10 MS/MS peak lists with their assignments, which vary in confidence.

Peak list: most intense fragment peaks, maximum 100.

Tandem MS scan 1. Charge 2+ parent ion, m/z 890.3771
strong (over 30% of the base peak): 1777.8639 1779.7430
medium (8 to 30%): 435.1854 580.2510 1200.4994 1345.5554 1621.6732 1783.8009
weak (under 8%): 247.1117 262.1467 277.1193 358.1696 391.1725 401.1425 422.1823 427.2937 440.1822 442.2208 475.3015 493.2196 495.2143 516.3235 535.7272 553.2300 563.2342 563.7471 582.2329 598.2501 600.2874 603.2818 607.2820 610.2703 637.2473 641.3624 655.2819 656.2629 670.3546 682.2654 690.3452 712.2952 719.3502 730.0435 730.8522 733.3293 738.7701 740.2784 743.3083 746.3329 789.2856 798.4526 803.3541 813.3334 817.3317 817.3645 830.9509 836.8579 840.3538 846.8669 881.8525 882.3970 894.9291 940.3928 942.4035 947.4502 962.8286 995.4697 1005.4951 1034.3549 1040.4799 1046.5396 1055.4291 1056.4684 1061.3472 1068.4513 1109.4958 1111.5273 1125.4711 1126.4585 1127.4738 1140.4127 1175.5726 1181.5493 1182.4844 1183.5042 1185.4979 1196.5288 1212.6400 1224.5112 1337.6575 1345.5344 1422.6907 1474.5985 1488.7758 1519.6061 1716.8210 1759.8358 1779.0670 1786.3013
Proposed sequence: SAFEYGGQK(+72.02)C(+57.02)SAC(+57.02)SR (0.90)
Chemical formula: C72H110N22O27S2
Precursor error: +2.5 ppm
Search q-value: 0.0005
Species: Mus musculus
Marked peaks: 262.1467 is y2, 422.1823 is y3, 435.1854 is b4, 440.1822 is int. FEY, 493.2196 is y4, 563.2342 is y9(2+), 580.2510 is y5, 598.2501 is b5, 655.2819 is b6, 712.2952 is b7, 740.2784 is y6, 840.3538 is b8, 846.8669 is y14(2+), 881.8525 is precursor-NH3(2+), 940.3928 is y7, 1040.4799 is b9, 1068.4513 is y8, 1125.4711 is y9, 1182.4844 is y10, 1200.4994 is b10, 1345.5554 is y11, 1474.5985 is y12, 1621.6732 is y13, 1779.7430 is precursor

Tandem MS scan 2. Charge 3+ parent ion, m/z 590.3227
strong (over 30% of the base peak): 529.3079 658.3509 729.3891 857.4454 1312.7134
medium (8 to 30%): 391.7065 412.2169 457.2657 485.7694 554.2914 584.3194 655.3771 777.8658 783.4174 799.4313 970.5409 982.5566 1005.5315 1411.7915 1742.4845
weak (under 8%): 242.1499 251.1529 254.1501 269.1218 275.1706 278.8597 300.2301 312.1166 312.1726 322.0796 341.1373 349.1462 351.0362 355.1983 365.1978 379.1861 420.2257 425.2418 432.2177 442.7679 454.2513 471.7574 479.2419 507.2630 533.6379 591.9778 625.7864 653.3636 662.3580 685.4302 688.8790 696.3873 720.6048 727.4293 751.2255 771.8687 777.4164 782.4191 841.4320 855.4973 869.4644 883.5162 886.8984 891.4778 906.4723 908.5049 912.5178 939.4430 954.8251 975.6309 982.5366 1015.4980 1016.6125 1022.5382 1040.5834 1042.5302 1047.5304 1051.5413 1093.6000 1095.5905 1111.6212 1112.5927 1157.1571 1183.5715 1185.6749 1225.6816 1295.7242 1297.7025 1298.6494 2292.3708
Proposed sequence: GQTAVQK(+86.04)LQAEGLSPR (0.40); or other (0.60)
Marked peaks: 242.1499 is int. LQ, 269.1218 is b3-H2O, 355.1983 is int. GLSP, 365.1978 is y7(2+), 391.7065 is b7-NH3(2+), 420.2257 is y8-H2O(2+), 485.7694 is y9(2+), 529.3079 is y5, 584.3194 is precursor-H2O(3+), 658.3509 is y6, 729.3891 is y7, 799.4313 is b7, 857.4454 is y8, 912.5178 is b8, 970.5409 is y9, 1040.5834 is b9, 1093.6000 is b10-H2O, 1111.6212 is b10, 1312.7134 is y11, 1411.7915 is y12

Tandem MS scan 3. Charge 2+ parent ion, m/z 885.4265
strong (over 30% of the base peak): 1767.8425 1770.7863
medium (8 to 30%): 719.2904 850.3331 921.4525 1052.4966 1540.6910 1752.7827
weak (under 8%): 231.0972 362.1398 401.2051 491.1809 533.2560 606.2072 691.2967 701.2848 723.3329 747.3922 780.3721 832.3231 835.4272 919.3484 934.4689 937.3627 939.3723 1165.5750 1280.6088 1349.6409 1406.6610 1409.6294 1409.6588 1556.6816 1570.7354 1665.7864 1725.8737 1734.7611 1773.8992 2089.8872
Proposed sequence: LSYGPEEK(+86.04)DM(+15.99)IVMR (0.20); or LSYGPEEK(+86.04)DMIVM(+15.99)R (0.20); or other (0.60)
Marked peaks (best match): 780.3721 is y6, 1349.6409 is y10, 1406.6610 is y11

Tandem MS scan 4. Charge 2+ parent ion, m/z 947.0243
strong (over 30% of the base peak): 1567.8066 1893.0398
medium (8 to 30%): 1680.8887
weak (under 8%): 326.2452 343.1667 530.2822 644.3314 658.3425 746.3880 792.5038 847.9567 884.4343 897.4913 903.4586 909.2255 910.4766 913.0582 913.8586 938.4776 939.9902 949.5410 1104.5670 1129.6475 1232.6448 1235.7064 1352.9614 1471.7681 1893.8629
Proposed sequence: VILPPGK(+86.04)ELAMPGEDLK (0.30); or other (0.70)
Marked peaks: 326.2452 is b3, 658.3425 is y6, 897.4913 is y16(2+), 1235.7064 is b11, 1567.8066 is y14, 1680.8887 is y15, 1893.0398 is precursor

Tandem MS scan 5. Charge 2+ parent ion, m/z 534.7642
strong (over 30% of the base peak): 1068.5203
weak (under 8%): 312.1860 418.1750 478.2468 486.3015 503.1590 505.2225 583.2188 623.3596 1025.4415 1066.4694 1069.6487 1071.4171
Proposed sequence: DSGWHPK(+86.04)R (0.40); or other (0.60)
Marked peaks: 312.1860 is y4(2+), 486.3015 is y3, 583.2188 is b5, 623.3596 is y4, 1068.5203 is precursor

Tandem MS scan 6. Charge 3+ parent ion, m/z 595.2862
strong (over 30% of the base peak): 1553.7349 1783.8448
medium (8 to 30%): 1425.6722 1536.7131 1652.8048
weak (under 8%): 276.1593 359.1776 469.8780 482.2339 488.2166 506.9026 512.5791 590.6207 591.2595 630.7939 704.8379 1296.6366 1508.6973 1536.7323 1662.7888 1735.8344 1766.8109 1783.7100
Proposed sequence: MVQEAEKYK(+86.04)AEDEK (0.20); or MVQEAEK(+86.04)YKAEDEK (0.20); or other (0.60)
Marked peaks (best match): 276.1593 is y2, 359.1776 is b3, 488.2166 is b4, 591.2595 is y5, 704.8379 is y11-NH3(2+), 1296.6366 is y10, 1425.6722 is y11, 1508.6973 is b12, 1536.7131 is y12-NH3, 1553.7349 is y12, 1652.8048 is y13, 1783.8448 is precursor

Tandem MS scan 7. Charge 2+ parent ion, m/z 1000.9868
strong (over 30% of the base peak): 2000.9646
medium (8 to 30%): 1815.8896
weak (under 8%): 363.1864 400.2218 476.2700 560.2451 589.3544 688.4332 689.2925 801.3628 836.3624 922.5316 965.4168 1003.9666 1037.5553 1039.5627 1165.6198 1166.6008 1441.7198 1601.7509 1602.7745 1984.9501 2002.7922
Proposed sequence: GQK(+86.04)C(+57.02)EFQDAYVLLSEK (0.90)
Chemical formula: C88H137N21O30S
Precursor error: +1.5 ppm
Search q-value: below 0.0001
Species: Mus musculus
Marked peaks: 363.1864 is y3, 400.2218 is b3, 476.2700 is y4, 560.2451 is b4, 589.3544 is y5, 688.4332 is y6, 689.2925 is b5, 836.3624 is b6, 922.5316 is y8, 1037.5553 is y9, 1165.6198 is y10, 1441.7198 is y12, 1601.7509 is y13, 1815.8896 is y14, 2000.9646 is precursor

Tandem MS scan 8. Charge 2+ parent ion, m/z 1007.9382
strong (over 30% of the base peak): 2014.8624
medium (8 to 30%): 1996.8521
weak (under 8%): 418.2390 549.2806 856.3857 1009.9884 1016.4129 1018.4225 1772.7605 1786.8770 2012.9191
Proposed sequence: QNPDGC(+57.02)LK(+86.04)C(+57.02)FC(+57.02)MGVSR (0.35); or other (0.65)
Marked peaks: 418.2390 is y4, 549.2806 is y5, 856.3857 is y7, 1016.4129 is y8, 1772.7605 is y14, 2014.8624 is precursor

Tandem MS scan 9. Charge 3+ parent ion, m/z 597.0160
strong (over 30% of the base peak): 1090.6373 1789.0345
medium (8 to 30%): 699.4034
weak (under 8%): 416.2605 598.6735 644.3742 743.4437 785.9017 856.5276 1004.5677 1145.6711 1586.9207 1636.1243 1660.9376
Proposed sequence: KAGK(+86.04)LDPHLVLDQLR (0.25); or K(+86.04)AGKLDPHLVLDQLR (0.10); or other (0.65)
Marked peaks (best match): 416.2605 is y3, 644.3742 is y5, 699.4034 is b6, 743.4437 is y6, 856.5276 is y7, 1090.6373 is y9, 1145.6711 is b10, 1660.9376 is y14, 1789.0345 is precursor

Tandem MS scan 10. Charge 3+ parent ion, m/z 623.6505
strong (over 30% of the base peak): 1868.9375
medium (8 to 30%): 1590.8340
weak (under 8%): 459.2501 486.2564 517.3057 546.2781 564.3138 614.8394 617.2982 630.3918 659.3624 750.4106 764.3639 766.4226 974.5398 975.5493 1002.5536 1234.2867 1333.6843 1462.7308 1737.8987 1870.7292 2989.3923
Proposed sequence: MFKEEVMTK(+86.04)LSHFR (0.85); or other (0.15)
Chemical formula: C84H133N21O23S2
Precursor error: -1.5 ppm
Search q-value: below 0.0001
Species: Mus musculus
Marked peaks: 459.2501 is y3, 486.2564 is int. KEEV, 546.2781 is y4, 659.3624 is y5, 764.3639 is b6, 974.5398 is y7, 1333.6843 is y10, 1462.7308 is y11, 1590.8340 is y12, 1737.8987 is y13, 1868.9375 is precursor

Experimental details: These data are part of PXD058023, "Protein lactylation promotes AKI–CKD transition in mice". The sample was prepared from Mus musculus. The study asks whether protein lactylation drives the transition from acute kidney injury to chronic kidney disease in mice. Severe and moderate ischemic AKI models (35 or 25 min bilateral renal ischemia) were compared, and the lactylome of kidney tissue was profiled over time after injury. Proteolysis was carried out with trypsin. Instrument used: timsTOF Pro. Peaks come from MaxQuant's processed lists, in which most multiply charged fragments are given as 1+.